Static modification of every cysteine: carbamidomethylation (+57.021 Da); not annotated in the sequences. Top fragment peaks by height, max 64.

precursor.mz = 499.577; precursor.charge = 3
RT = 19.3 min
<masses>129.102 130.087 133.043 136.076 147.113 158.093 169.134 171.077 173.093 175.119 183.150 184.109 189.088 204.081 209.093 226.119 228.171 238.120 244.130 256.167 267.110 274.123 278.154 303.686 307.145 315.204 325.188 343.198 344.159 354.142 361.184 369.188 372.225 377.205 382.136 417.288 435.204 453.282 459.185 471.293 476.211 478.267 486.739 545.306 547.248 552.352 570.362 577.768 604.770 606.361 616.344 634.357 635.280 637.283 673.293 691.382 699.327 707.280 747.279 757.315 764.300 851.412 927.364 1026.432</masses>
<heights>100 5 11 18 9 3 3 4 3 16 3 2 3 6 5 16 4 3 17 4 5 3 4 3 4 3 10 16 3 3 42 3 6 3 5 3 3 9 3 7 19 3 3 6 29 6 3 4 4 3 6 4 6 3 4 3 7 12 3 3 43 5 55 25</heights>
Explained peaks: y1 (175.119) | y3 (361.184) | y4 (476.211) | y5 (547.248) | y6 (707.280) | y6++ (354.142) | y7 (764.300) | y8 (927.364) | y9 (1026.432) | y10++ (577.768) | y11++ (635.280) | y12++ (699.327) | b2 (228.171) | b3 (343.198) | b4 (471.293) | b5 (570.362) | y1-NH3 (158.093) | y3-NH3 (344.159) | y4-NH3 (459.185) | y7-NH3 (747.279) | b3-H2O (325.188) | b4-H2O (453.282) | b5-H2O (552.352) | a3 (315.204) | internal KD (244.130) | internal KDK (372.225) | imm(C(cam)) (133.043) | imm(Y) (136.076)
Match: VKDKVYGCADGER [almost certain, 99%]
Theoretical neutral mass: 1495.7089 Da
Bond coverage: 11 of 12
Protein match: Protein cordon-bleu (COBL, O75128)
Protein positions: 647-659
Taxon: Homo sapiens
Observed mass: 1495.709 Da
Order taken from the database: G11-E12

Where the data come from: The sample analysed here came from Homo sapiens. Experimental condition: clinical group: histologically normal; time: fetal; material: liver; extract: basic reversed-phase peptide fractionation; method: basic reversed-phase fractionation, LTQ Orbitrap Elite; fraction: 08. Protease for the digest: trypsin. Fragmented using HCD.